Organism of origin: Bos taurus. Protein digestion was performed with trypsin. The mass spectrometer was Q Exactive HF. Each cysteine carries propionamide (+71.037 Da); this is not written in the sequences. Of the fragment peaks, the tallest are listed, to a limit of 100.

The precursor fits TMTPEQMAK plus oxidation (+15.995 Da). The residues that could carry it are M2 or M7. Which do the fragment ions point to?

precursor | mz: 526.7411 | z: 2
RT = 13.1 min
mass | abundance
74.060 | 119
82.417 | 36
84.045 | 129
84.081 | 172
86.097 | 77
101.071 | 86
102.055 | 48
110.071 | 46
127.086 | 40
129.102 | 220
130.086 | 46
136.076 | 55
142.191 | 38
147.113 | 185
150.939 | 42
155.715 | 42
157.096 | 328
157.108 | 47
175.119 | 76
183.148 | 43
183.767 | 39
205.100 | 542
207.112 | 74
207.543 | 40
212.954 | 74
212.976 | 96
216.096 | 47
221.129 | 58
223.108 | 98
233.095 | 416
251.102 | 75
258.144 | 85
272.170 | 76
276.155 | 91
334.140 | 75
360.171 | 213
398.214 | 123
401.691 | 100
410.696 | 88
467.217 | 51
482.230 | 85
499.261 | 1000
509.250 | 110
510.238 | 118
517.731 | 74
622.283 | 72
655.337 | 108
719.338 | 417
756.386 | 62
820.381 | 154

Modification at M7 explains b2 at 233.095, y6(2+) at 360.171 and y6 at 719.338; modification at M2 does not. TMTPEQM[+15.9949]AK, modified at M7.

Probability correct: 99%
Fragment matches: 74.06 is a1 | 84.05 is immonium E-H2O | 84.08 is immonium K-NH3 | 101.07 is immonium Q | 102.06 is immonium E | 129.10 is y1-H2O | 130.09 is y1-NH3 | 147.11 is y1 | 205.10 is a2 | 233.10 is b2 | 334.14 is b3 | 360.17 is y6(2+) | 401.69 is y7-H2O(2+) | 410.70 is y7(2+) | 467.22 is y8-H2O(2+) | 517.73 is parent-H2O(2+) | 622.28 is y5 | 655.34 is y6-CH4SO | 719.34 is y6 | 756.39 is y7-CH4SO | 820.38 is y7